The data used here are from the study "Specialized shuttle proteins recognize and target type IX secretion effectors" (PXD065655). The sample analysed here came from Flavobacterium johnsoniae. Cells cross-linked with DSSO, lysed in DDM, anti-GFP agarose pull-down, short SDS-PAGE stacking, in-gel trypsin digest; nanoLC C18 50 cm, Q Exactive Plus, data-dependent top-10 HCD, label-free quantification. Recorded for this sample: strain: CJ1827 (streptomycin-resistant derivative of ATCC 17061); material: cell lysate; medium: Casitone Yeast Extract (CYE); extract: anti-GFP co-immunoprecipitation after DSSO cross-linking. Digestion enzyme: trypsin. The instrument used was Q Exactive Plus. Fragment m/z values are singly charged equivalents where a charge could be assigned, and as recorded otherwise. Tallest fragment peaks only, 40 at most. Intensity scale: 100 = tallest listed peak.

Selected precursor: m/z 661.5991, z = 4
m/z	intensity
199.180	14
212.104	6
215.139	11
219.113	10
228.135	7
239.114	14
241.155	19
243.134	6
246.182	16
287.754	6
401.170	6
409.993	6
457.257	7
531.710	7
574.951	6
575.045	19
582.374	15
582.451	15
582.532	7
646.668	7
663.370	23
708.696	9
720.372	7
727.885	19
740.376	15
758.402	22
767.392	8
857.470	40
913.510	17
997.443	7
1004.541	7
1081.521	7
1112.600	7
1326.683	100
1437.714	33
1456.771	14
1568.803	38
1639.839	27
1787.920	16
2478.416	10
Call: KVQLSDSVFAIEPNNH[Carbamidomethyl]AVYLDVK
Reliability: 0.20
Alternative assignments: KVQLSDSVFAIEPNNHAVYLD[Carbamidomethyl]VK, 0.15
These differ only in where the modification sits.
Peak identities (best match):
* 212.104 = PN internal
* 215.139 = IE-CO internal
* 219.113 = FA internal
* 228.135 = VQ internal
* 243.134 = IE internal
* 246.182 = y2
* 758.402 = b7
* 857.470 = b8
* 1004.541 = b9
* 1326.683 = y11
* 1437.714 = y12-H2O
* 1568.803 = y13
* 1639.839 = y14